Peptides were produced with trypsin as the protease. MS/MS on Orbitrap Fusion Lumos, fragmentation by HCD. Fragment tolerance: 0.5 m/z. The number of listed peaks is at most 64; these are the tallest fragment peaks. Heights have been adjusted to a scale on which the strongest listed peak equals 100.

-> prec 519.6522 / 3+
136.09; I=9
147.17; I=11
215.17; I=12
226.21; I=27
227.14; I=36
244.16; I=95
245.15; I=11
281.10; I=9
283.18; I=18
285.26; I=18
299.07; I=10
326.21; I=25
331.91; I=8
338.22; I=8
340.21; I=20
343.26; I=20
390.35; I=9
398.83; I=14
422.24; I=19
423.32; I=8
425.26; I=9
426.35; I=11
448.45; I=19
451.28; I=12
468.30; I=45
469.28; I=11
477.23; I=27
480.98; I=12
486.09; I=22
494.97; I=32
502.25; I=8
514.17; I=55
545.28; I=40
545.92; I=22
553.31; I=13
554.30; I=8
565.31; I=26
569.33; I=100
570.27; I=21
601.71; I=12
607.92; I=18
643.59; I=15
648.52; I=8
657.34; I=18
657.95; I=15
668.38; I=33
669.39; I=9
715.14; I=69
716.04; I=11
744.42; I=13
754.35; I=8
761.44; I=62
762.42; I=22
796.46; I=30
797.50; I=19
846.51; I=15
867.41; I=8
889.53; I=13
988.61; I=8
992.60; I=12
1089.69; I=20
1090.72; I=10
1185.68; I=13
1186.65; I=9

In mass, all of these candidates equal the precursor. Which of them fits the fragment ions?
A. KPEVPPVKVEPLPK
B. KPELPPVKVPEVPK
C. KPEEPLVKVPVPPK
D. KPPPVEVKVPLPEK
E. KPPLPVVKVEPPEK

Best fit: B

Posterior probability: 0.99
Ion assignments:
mz,ion
147.17,y1
244.16,y2
343.26,y3
569.33,y5
285.26,y5++
668.38,y6
796.46,y7
398.83,y7++
448.45,y8++
992.60,y9
1089.69,y10
545.28,y10++
715.14,y13++
477.23,y13+++
468.30,b4
565.31,b5
283.18,b5++
761.44,b7
889.53,b8
988.61,b9
494.97,b9++
607.92,b11++
227.14,y2-NH3
1185.68,y11-NH3
338.22,b3-NH3
451.28,b4-NH3
648.52,b12-H2O++
226.21,b2 or y2-H2O
331.91,b6++ or y9+++
657.34,b12++ or y12-H2O++
469.28,b4 iso1
570.27,y5 iso1
669.39,y6 iso1
762.42,b7 iso1
797.50,y7 iso1
1090.72,y10 iso1
1186.65,y11-NH3 iso1